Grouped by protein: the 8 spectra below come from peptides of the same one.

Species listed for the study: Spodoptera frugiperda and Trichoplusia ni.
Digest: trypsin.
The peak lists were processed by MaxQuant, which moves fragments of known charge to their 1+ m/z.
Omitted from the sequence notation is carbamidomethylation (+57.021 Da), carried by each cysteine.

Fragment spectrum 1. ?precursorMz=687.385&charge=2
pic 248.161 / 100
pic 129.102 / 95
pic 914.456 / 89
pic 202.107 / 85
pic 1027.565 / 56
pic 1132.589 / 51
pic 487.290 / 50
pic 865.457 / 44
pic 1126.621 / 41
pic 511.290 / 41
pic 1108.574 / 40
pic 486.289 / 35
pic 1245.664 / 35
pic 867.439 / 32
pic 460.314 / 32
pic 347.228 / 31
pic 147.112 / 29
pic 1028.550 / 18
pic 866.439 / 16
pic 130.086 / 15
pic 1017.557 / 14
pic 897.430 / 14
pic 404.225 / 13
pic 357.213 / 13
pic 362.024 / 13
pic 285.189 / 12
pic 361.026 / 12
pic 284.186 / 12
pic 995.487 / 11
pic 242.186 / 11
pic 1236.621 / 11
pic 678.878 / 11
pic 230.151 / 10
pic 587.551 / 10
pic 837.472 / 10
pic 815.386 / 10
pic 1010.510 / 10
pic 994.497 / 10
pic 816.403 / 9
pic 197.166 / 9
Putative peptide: KLDDANGTVLVTK [secure, 99%]
Matched peaks:
pic 248.161 / 100 y2
pic 129.102 / 95 y1-18
pic 914.456 / 89 b9
pic 202.107 / 85 unassigned
pic 1027.565 / 56 unassigned
pic 1132.589 / 51 y11
pic 487.290 / 50 unassigned
pic 865.457 / 44 unassigned
pic 1126.621 / 41 b11
pic 511.290 / 41 unassigned
pic 1108.574 / 40 unassigned
pic 486.289 / 35 unassigned
pic 1245.664 / 35 y12
pic 867.439 / 32 unassigned
pic 460.314 / 32 y4
pic 347.228 / 31 y3
pic 147.112 / 29 y1
pic 1028.550 / 18 unassigned
pic 866.439 / 16 unassigned
pic 130.086 / 15 y1-17
pic 1017.557 / 14 y10
pic 897.430 / 14 b9-17
pic 404.225 / 13 unassigned
pic 357.213 / 13 b3
pic 362.024 / 13 unassigned
pic 285.189 / 12 unassigned
pic 361.026 / 12 unassigned
pic 284.186 / 12 unassigned
pic 995.487 / 11 unassigned
pic 242.186 / 11 b2
pic 1236.621 / 11 unassigned
pic 678.878 / 11 prec-17^2
pic 230.151 / 10 y2-18
pic 587.551 / 10 unassigned
pic 837.472 / 10 unassigned
pic 815.386 / 10 b8
pic 1010.510 / 10 b10-17
pic 994.497 / 10 unassigned
pic 816.403 / 9 unassigned
pic 197.166 / 9 unassigned

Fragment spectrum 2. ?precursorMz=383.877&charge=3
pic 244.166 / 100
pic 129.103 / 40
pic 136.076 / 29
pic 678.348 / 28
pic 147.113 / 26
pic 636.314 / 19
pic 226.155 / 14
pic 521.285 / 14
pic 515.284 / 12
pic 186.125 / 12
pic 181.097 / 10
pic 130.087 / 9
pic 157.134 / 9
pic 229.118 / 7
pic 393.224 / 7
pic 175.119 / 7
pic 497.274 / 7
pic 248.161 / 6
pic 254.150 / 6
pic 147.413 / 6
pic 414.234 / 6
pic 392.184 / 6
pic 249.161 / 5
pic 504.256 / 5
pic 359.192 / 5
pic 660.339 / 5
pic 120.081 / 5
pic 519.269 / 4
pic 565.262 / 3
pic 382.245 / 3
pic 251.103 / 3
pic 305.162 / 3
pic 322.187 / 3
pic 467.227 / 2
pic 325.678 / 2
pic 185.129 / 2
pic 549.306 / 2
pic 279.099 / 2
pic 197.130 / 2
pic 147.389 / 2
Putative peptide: TGKIDYIDPK [secure, 99%]
Matched peaks:
pic 244.166 / 100 y2
pic 129.103 / 40 y1-18
pic 136.076 / 29 immonium Y
pic 678.348 / 28 b6
pic 147.113 / 26 y1
pic 636.314 / 19 unassigned
pic 226.155 / 14 y2-18
pic 521.285 / 14 unassigned
pic 515.284 / 12 b5
pic 186.125 / 12 int GK
pic 181.097 / 10 unassigned
pic 130.087 / 9 y1-17
pic 157.134 / 9 unassigned
pic 229.118 / 7 int ID
pic 393.224 / 7 unassigned
pic 175.119 / 7 unassigned
pic 497.274 / 7 b5-18
pic 248.161 / 6 unassigned
pic 254.150 / 6 unassigned
pic 147.413 / 6 unassigned
pic 414.234 / 6 int GKID
pic 392.184 / 6 int IDY
pic 249.161 / 5 unassigned
pic 504.256 / 5 unassigned
pic 359.192 / 5 y3
pic 660.339 / 5 b6-18
pic 120.081 / 5 unassigned
pic 519.269 / 4 unassigned
pic 565.262 / 3 unassigned
pic 382.245 / 3 b4-18
pic 251.103 / 3 int DY-28
pic 305.162 / 3 unassigned
pic 322.187 / 3 unassigned
pic 467.227 / 2 unassigned
pic 325.678 / 2 unassigned
pic 185.129 / 2 unassigned
pic 549.306 / 2 unassigned
pic 279.099 / 2 int DY
pic 197.130 / 2 unassigned
pic 147.389 / 2 unassigned

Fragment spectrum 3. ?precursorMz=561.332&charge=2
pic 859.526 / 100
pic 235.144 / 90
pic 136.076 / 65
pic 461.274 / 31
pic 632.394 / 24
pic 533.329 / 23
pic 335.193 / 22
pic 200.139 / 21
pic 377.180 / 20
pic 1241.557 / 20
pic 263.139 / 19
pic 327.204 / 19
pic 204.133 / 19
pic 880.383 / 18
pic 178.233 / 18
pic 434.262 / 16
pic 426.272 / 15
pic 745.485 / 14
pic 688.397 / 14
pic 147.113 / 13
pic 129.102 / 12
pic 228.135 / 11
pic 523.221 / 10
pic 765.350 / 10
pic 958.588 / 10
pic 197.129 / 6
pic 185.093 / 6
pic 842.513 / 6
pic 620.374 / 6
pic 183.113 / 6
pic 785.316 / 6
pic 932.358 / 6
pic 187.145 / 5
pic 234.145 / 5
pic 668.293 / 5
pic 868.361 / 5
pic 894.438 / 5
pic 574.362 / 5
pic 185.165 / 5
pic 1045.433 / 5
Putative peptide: YVNLVVVTSK [secure, 99%]
Matched peaks:
pic 859.526 / 100 y8
pic 235.144 / 90 a2
pic 136.076 / 65 immonium Y
pic 461.274 / 31 unassigned
pic 632.394 / 24 y6
pic 533.329 / 23 y5
pic 335.193 / 22 y3
pic 200.139 / 21 int NL-28
pic 377.180 / 20 b3
pic 1241.557 / 20 unassigned
pic 263.139 / 19 b2
pic 327.204 / 19 int VNL
pic 204.133 / 19 unassigned
pic 880.383 / 18 unassigned
pic 178.233 / 18 unassigned
pic 434.262 / 16 y4
pic 426.272 / 15 int VNLV
pic 745.485 / 14 y7
pic 688.397 / 14 b6
pic 147.113 / 13 y1
pic 129.102 / 12 y1-18
pic 228.135 / 11 int NL
pic 523.221 / 10 unassigned
pic 765.350 / 10 unassigned
pic 958.588 / 10 y9
pic 197.129 / 6 unassigned
pic 185.093 / 6 unassigned
pic 842.513 / 6 unassigned
pic 620.374 / 6 unassigned
pic 183.113 / 6 unassigned
pic 785.316 / 6 unassigned
pic 932.358 / 6 unassigned
pic 187.145 / 5 unassigned
pic 234.145 / 5 y2
pic 668.293 / 5 unassigned
pic 868.361 / 5 unassigned
pic 894.438 / 5 unassigned
pic 574.362 / 5 unassigned
pic 185.165 / 5 unassigned
pic 1045.433 / 5 unassigned

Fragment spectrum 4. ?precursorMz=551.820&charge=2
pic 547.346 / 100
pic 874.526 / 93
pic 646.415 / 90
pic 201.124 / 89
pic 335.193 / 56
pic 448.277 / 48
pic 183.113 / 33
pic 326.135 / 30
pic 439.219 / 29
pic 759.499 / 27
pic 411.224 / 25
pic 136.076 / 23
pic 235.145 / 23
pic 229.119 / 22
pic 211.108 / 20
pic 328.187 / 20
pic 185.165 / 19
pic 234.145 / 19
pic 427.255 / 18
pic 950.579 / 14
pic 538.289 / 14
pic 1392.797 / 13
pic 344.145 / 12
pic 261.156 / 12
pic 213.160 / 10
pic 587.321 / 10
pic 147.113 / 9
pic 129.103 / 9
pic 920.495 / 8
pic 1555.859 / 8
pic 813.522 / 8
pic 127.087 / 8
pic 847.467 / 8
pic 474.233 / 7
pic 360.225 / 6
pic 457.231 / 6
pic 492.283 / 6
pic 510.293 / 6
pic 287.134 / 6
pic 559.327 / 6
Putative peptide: EVDLVVITSK [secure, 99%]
Matched peaks:
pic 547.346 / 100 y5
pic 874.526 / 93 y8
pic 646.415 / 90 y6
pic 201.124 / 89 a2
pic 335.193 / 56 y3
pic 448.277 / 48 y4
pic 183.113 / 33 unassigned
pic 326.135 / 30 b3-18
pic 439.219 / 29 b4-18
pic 759.499 / 27 y7
pic 411.224 / 25 unassigned
pic 136.076 / 23 unassigned
pic 235.145 / 23 unassigned
pic 229.119 / 22 b2
pic 211.108 / 20 b2-18
pic 328.187 / 20 int VDL
pic 185.165 / 19 int LV-28
pic 234.145 / 19 y2
pic 427.255 / 18 int VDLV
pic 950.579 / 14 unassigned
pic 538.289 / 14 b5-18
pic 1392.797 / 13 unassigned
pic 344.145 / 12 b3
pic 261.156 / 12 unassigned
pic 213.160 / 10 int LV
pic 587.321 / 10 unassigned
pic 147.113 / 9 y1
pic 129.103 / 9 y1-18
pic 920.495 / 8 unassigned
pic 1555.859 / 8 unassigned
pic 813.522 / 8 unassigned
pic 127.087 / 8 unassigned
pic 847.467 / 8 unassigned
pic 474.233 / 7 unassigned
pic 360.225 / 6 unassigned
pic 457.231 / 6 b4
pic 492.283 / 6 unassigned
pic 510.293 / 6 unassigned
pic 287.134 / 6 unassigned
pic 559.327 / 6 unassigned

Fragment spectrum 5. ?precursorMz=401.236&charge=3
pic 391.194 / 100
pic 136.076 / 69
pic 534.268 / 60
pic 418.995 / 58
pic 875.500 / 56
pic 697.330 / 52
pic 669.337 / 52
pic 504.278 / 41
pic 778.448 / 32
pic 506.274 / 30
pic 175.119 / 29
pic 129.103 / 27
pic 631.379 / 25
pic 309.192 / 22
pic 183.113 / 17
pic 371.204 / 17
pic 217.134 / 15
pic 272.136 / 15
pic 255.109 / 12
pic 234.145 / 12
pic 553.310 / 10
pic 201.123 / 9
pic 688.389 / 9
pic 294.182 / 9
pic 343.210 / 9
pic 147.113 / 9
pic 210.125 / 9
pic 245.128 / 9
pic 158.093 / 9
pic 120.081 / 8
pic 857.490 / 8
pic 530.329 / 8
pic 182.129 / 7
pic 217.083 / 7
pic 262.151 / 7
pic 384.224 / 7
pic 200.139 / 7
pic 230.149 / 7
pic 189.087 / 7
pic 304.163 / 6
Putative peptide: QVVPFTKPASK [secure, 99%]
Matched peaks:
pic 391.194 / 100 unassigned
pic 136.076 / 69 unassigned
pic 534.268 / 60 unassigned
pic 418.995 / 58 unassigned
pic 875.500 / 56 y8
pic 697.330 / 52 unassigned
pic 669.337 / 52 unassigned
pic 504.278 / 41 unassigned
pic 778.448 / 32 y7
pic 506.274 / 30 unassigned
pic 175.119 / 29 unassigned
pic 129.103 / 27 y1-18
pic 631.379 / 25 y6
pic 309.192 / 22 b3-18
pic 183.113 / 17 unassigned
pic 371.204 / 17 unassigned
pic 217.134 / 15 unassigned
pic 272.136 / 15 unassigned
pic 255.109 / 12 unassigned
pic 234.145 / 12 y2
pic 553.310 / 10 b5-18
pic 201.123 / 9 unassigned
pic 688.389 / 9 unassigned
pic 294.182 / 9 unassigned
pic 343.210 / 9 unassigned
pic 147.113 / 9 y1
pic 210.125 / 9 b2-18
pic 245.128 / 9 unassigned
pic 158.093 / 9 unassigned
pic 120.081 / 8 immonium F
pic 857.490 / 8 y8-18
pic 530.329 / 8 y5
pic 182.129 / 7 unassigned
pic 217.083 / 7 unassigned
pic 262.151 / 7 unassigned
pic 384.224 / 7 y4-18
pic 200.139 / 7 a2
pic 230.149 / 7 unassigned
pic 189.087 / 7 unassigned
pic 304.163 / 6 unassigned

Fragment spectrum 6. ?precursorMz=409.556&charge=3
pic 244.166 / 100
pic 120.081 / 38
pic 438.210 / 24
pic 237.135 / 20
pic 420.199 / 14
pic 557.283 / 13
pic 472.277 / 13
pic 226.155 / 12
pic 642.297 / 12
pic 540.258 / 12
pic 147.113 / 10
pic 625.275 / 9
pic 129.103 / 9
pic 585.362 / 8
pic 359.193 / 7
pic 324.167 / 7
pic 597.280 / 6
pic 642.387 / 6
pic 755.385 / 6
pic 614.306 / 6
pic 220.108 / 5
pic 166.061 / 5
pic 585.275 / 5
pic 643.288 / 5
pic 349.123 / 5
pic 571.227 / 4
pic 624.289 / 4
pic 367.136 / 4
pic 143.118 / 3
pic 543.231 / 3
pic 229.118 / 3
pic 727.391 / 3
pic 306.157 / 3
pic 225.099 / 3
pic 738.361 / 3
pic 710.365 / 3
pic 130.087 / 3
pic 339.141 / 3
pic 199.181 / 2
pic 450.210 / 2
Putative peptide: VHSNFGLIDPK [secure, 99%]
Matched peaks:
pic 244.166 / 100 y2
pic 120.081 / 38 immonium F
pic 438.210 / 24 b4
pic 237.135 / 20 b2
pic 420.199 / 14 b4-18
pic 557.283 / 13 a5
pic 472.277 / 13 y4
pic 226.155 / 12 y2-18
pic 642.297 / 12 b6
pic 540.258 / 12 unassigned
pic 147.113 / 10 y1
pic 625.275 / 9 b6-17
pic 129.103 / 9 y1-18
pic 585.362 / 8 y5
pic 359.193 / 7 y3
pic 324.167 / 7 b3
pic 597.280 / 6 unassigned
pic 642.387 / 6 y6
pic 755.385 / 6 b7
pic 614.306 / 6 a6
pic 220.108 / 5 unassigned
pic 166.061 / 5 unassigned
pic 585.275 / 5 b5
pic 643.288 / 5 unassigned
pic 349.123 / 5 unassigned
pic 571.227 / 4 unassigned
pic 624.289 / 4 b6-18
pic 367.136 / 4 unassigned
pic 143.118 / 3 unassigned
pic 543.231 / 3 unassigned
pic 229.118 / 3 int ID
pic 727.391 / 3 a7
pic 306.157 / 3 b3-18
pic 225.099 / 3 int HS
pic 738.361 / 3 b7-17
pic 710.365 / 3 unassigned
pic 130.087 / 3 y1-17
pic 339.141 / 3 int HSN
pic 199.181 / 2 unassigned
pic 450.210 / 2 unassigned

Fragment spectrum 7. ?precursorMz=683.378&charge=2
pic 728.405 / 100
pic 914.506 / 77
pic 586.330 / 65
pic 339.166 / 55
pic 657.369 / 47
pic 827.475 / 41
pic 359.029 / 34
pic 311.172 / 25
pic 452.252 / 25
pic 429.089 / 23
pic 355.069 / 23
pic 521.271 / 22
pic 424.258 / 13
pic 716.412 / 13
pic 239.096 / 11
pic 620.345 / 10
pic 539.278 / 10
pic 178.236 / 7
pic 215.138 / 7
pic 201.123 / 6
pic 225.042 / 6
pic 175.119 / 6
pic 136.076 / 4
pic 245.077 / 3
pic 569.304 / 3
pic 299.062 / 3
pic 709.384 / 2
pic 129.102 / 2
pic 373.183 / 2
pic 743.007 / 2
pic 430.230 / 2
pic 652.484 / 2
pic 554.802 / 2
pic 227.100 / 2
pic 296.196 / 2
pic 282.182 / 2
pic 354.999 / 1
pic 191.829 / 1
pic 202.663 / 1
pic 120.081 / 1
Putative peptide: (pyro)-QNLLSVAAPVSQR [secure, 99%]
Matched peaks:
pic 728.405 / 100 y7
pic 914.506 / 77 y9
pic 586.330 / 65 y5
pic 339.166 / 55 b3
pic 657.369 / 47 y6
pic 827.475 / 41 y8
pic 359.029 / 34 unassigned
pic 311.172 / 25 a3
pic 452.252 / 25 b4
pic 429.089 / 23 unassigned
pic 355.069 / 23 unassigned
pic 521.271 / 22 b5-18
pic 424.258 / 13 a4
pic 716.412 / 13 unassigned
pic 239.096 / 11 unassigned
pic 620.345 / 10 b6-18
pic 539.278 / 10 b5
pic 178.236 / 7 unassigned
pic 215.138 / 7 unassigned
pic 201.123 / 6 int LS
pic 225.042 / 6 unassigned
pic 175.119 / 6 y1
pic 136.076 / 4 unassigned
pic 245.077 / 3 unassigned
pic 569.304 / 3 y5-17
pic 299.062 / 3 unassigned
pic 709.384 / 2 b7
pic 129.102 / 2 unassigned
pic 373.183 / 2 y3-17
pic 743.007 / 2 unassigned
pic 430.230 / 2 unassigned
pic 652.484 / 2 unassigned
pic 554.802 / 2 unassigned
pic 227.100 / 2 unassigned
pic 296.196 / 2 unassigned
pic 282.182 / 2 unassigned
pic 354.999 / 1 unassigned
pic 191.829 / 1 unassigned
pic 202.663 / 1 unassigned
pic 120.081 / 1 unassigned

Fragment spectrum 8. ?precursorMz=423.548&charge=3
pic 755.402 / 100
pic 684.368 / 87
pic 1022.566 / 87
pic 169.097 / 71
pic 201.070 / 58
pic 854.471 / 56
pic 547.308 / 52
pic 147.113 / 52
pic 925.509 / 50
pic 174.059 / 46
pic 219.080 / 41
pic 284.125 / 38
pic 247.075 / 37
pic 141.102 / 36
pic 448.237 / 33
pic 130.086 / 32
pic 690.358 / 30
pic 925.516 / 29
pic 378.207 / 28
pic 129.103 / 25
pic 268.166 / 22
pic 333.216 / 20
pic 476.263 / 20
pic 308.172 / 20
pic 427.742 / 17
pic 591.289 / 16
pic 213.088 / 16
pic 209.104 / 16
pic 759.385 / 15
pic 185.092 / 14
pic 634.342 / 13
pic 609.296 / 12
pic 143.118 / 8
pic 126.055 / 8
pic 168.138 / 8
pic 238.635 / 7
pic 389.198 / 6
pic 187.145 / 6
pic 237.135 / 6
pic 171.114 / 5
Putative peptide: MDPAVAHVDSVK [secure, 99%]
Matched peaks:
pic 755.402 / 100 y7
pic 684.368 / 87 y6
pic 1022.566 / 87 y10
pic 169.097 / 71 int PA
pic 201.070 / 58 unassigned
pic 854.471 / 56 y8
pic 547.308 / 52 y5
pic 147.113 / 52 y1
pic 925.509 / 50 y9
pic 174.059 / 46 unassigned
pic 219.080 / 41 a2
pic 284.125 / 38 int DPA
pic 247.075 / 37 b2
pic 141.102 / 36 int PA-28
pic 448.237 / 33 y4
pic 130.086 / 32 y1-17
pic 690.358 / 30 unassigned
pic 925.516 / 29 unassigned
pic 378.207 / 28 y7^2
pic 129.103 / 25 y1-18
pic 268.166 / 22 int PAV
pic 333.216 / 20 y3
pic 476.263 / 20 int PAVAH
pic 308.172 / 20 int VAH
pic 427.742 / 17 y8^2
pic 591.289 / 16 unassigned
pic 213.088 / 16 int DP
pic 209.104 / 16 int AH
pic 759.385 / 15 unassigned
pic 185.092 / 14 int DP-28
pic 634.342 / 13 unassigned
pic 609.296 / 12 unassigned
pic 143.118 / 8 int AV-28
pic 126.055 / 8 unassigned
pic 168.138 / 8 unassigned
pic 238.635 / 7 unassigned
pic 389.198 / 6 unassigned
pic 187.145 / 6 unassigned
pic 237.135 / 6 int HV
pic 171.114 / 5 int AV

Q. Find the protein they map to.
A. Protein 4.1 homolog isoform X1 (LOC113494423, A0A7E5VJS5, Trichoplusia ni).